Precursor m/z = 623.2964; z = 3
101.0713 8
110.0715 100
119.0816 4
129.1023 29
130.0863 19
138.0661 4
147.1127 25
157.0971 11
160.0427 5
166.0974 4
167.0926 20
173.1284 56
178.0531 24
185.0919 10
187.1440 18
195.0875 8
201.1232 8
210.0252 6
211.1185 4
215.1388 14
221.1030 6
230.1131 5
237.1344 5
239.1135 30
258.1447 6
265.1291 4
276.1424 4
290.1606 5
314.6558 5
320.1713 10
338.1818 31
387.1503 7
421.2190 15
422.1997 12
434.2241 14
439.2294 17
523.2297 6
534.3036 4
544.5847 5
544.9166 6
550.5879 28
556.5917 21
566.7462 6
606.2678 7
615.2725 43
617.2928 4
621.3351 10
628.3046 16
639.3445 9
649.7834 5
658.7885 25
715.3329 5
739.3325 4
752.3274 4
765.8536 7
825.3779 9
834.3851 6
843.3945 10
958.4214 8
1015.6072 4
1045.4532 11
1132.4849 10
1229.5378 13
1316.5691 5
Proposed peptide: TVHTLSPSSDSQH(cam)GTEK - more likely than not
Precursor neutral mass: 1866.867 Da
Fragment ions:
101.0713	imm(Q)
110.0715	imm(H)
129.1023	y1-H2O
130.0863	y1-NH3
147.1127	y1
157.0971	int(SP-CO)
173.1284	a2
185.0919	int(SP)
187.1440	int(TL-CO)
201.1232	b2
211.1185	int(HT-CO)
215.1388	int(TL)
221.1030	int(HT-H2O)
237.1344	int(VH)
239.1135	int(HT)
258.1447	y2-H2O
314.6558	y5++
338.1818	b3
387.1503	int(PSSD)
421.2190	b4-H2O
422.1997	y7++
434.2241	y4
439.2294	b4
523.2297	y9++
534.3036	b5-H2O
556.5917	y15+++
566.7462	y10++
606.2678	y11-H2O++
615.2725	y11++
617.2928	parent-H2O+++
621.3351	b6-H2O
628.3046	y5
639.3445	b6
649.7834	y12-H2O++
658.7885	y12++
715.3329	y13++
739.3325	y6-NH3
765.8536	y14++
825.3779	y7-H2O
834.3851	y15++
843.3945	y7
958.4214	y8
1045.4532	y9
1132.4849	y10
1229.5378	y11
1316.5691	y12

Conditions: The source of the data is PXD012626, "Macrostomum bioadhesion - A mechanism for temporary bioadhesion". The sample was taken from Macrostomum lignano. The sample: strain: DV1; material: adhesive footprints. Proteolysis was carried out with trypsin. Recorded with HCD fragmentation (instrument: Q Exactive).